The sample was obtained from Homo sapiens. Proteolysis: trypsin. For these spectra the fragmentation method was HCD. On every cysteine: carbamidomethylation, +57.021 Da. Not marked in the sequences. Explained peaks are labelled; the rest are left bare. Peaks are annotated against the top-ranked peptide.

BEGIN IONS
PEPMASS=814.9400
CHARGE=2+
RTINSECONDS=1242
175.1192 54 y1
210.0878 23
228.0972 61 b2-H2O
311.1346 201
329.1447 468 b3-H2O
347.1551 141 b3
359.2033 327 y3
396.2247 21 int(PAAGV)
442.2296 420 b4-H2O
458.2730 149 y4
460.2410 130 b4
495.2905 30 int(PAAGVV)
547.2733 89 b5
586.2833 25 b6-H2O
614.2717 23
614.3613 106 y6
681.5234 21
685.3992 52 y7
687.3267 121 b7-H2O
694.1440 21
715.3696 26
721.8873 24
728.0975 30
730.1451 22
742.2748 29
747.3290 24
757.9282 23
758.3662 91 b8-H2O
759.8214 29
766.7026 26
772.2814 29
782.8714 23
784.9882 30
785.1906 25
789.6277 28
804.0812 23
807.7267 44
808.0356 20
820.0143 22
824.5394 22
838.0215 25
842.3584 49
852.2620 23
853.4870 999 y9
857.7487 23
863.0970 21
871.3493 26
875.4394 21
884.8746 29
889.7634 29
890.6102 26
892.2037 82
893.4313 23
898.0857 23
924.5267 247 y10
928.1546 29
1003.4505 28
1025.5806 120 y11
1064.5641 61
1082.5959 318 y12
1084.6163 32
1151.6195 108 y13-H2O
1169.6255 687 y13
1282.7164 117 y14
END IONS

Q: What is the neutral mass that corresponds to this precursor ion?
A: (m/z − 1.00728) × 2 = 1627.865 Da.

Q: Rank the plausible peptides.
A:
1. [Carbamyl]-TTTLSGTAPAAGVVPSR 0.99